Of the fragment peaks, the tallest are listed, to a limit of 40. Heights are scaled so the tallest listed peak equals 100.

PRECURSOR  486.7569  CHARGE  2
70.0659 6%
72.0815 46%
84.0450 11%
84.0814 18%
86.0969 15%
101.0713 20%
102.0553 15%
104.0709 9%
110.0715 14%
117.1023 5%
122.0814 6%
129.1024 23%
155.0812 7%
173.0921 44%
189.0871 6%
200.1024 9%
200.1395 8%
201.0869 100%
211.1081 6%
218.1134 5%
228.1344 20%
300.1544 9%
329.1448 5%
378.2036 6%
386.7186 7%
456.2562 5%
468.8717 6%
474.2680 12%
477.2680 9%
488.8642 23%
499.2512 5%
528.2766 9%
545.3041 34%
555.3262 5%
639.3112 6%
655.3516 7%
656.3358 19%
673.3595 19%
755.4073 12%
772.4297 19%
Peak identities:
immonium V 72.0815
immonium E-H2O 84.0450
immonium K-NH3 84.0814
immonium Q 101.0713
immonium E 102.0553
a2 173.0921
y2-H2O 200.1024
internal AK 200.1395
b2 201.0869
y2 218.1134
internal VQ 228.1344
b3 300.1544
y3-NH3 329.1448
b7(2+) 378.2036
y7(2+) 386.7186
y4-H2O 456.2562
y4 474.2680
b5 499.2512
y5-NH3 528.2766
y5 545.3041
y6-NH3 656.3358
y6 673.3595
b7 755.4073
y7 772.4297
Proposed sequence: AEVQAKQQA (90%)
Modified residues: none
Chemical formula: C40H69N13O15
Share of listed intensity explained: 75%
Backbone bonds with an ion: 5 of 8
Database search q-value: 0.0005
Protein: Adapter SH3BGRL (SH3BGRL, O75368)
Residues: 106-114
Species: Homo sapiens

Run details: The biological source of the sample is Homo sapiens. Sample details: strain: HMy2.C1R transfected with HLA-B*40:02; material: B lymphoblastoid cells; extract: HLA class I-bound peptides (W6/32 immunoaffinity, acid elution). Digestion: none; peptides measured without protease treatment. Which instrument and fragmentation? Q Exactive and HCD.